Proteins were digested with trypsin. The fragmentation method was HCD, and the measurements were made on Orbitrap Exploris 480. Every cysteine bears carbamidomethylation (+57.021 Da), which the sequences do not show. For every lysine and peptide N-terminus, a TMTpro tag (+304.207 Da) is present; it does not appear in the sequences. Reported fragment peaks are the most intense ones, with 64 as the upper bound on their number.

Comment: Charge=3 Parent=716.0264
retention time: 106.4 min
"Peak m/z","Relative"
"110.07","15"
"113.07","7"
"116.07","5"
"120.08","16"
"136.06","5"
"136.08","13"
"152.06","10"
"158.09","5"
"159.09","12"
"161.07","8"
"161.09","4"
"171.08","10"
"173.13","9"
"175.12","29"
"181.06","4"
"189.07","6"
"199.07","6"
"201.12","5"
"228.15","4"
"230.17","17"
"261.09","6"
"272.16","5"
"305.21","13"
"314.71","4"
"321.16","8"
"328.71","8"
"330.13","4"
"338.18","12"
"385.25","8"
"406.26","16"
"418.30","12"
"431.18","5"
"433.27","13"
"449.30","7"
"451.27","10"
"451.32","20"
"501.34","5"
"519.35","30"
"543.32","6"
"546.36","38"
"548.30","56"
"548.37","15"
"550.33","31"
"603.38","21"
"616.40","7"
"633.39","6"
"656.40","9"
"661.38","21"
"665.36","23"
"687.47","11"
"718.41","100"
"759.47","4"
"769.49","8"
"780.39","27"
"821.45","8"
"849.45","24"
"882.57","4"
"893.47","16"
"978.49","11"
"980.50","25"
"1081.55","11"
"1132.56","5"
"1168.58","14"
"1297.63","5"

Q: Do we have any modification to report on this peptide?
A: The answer is no.

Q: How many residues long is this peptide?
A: A total of 16 residues.

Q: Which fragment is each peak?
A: {"y1": 175.12, "y2": 338.18, "y3": 451.27, "y4": 550.33, "y5": 665.36, "y6": 780.39, "y7": 893.47, "y8": 980.50, "y9": 1081.55, "y10": 1168.58, "y11": 1297.63, "b1": 433.27, "b2": 548.30, "b3": 661.38, "b4": 718.41, "b5": 849.45, "b6": 978.49, "y1-NH3": 158.09, "y2-NH3": 321.16, "a3": 633.39, "a5": 821.45, "int. GM-CO": 161.07, "int. SL-CO": 173.13, "int. GM": 189.07, "int. SL": 201.12, "int. ME": 261.09, "int. DDV": 330.13, "int. SLDD": 431.18, "immonium Y": 136.08, "cleaved tag": 305.21}

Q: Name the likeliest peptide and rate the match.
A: QDLGMESTSLDDVLYR, near certain, 99%